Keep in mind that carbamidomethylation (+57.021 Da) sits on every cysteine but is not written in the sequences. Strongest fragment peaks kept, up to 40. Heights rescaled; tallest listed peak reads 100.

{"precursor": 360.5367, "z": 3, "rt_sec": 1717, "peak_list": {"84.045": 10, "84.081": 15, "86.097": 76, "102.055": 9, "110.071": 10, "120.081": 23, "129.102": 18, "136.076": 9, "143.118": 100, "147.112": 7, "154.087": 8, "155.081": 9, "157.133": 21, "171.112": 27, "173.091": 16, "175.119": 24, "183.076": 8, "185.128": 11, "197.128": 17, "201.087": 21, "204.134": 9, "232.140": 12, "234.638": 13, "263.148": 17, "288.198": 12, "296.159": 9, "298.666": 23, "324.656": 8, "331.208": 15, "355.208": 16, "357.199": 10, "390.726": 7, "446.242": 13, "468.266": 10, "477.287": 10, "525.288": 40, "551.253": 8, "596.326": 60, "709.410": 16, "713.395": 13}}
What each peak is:
a2: 143.12
immonium L/I: 86.10
y6: 596.33
y5: 525.29
b2: 171.11
y1: 175.12
y6(2+): 298.67
int. AL-28: 157.13
int. EA: 201.09
y5(2+): 263.15
y7: 709.41
y7(2+): 355.21
int. EA-28: 173.09
y3: 331.21
y9-18(2+): 446.24
y4(2+): 234.64
y2: 232.14
int. AL: 185.13
y4: 468.27
immonium H: 110.07
immonium E-18: 84.05
immonium E: 102.06
int. EA-18: 183.08
y8(2+): 390.73
Possible sequences:
1) AVEALAGHVGR, 0.99
Modified residues: none | Elemental formula: C46H78N16O14 | Calculated mass: 1078.5883 Da | Precursor mass error: -0.1 ppm | Share of listed intensity explained: 76% | Protein match: 4-diphosphocytidyl-2-C-methyl-D-erythritol kinase (ispE, A0A9R0P637) | Position in protein: 62-72 | Precursor neutral mass: 1078.588 Da | Order taken from the database: A1-V2

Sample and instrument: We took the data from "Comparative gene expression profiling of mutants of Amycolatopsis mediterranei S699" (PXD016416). Taxon: Amycolatopsis mediterranei S699. Recorded for this sample: material: cells. Protease: trypsin. Measurements were performed with Q Exactive as the instrument.